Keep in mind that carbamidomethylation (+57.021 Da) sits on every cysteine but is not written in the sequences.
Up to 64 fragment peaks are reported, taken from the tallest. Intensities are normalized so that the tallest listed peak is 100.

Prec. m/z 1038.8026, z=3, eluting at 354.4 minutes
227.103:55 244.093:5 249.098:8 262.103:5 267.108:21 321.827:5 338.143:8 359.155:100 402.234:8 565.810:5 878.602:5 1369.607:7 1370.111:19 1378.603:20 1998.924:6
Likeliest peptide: EHATTAAQQHLVDQMQHSVSGNQQEPEN (60%)
What each peak is:
227.103 55 internal-EP
244.093 5 y2-H2O
249.098 8 b2-H2O
262.103 5 y2
267.108 21 b2
321.827 5 none
338.143 8 b3
359.155 100 y3
402.234 8 none
565.810 5 none
878.602 5 none
1369.607 7 b25-H2O^2
1370.111 19 b25-NH3^2
1378.603 20 none
1998.924 6 none

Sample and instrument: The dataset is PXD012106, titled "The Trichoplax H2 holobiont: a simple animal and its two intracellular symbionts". The sample was prepared from Trichoplax sp. H2. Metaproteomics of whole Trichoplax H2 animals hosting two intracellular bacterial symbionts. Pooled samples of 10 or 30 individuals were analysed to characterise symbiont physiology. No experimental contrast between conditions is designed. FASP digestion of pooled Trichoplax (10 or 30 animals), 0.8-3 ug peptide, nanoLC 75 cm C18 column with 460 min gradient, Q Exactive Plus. Experimental condition: material: whole animals. Digested with trypsin. Fragmented by HCD.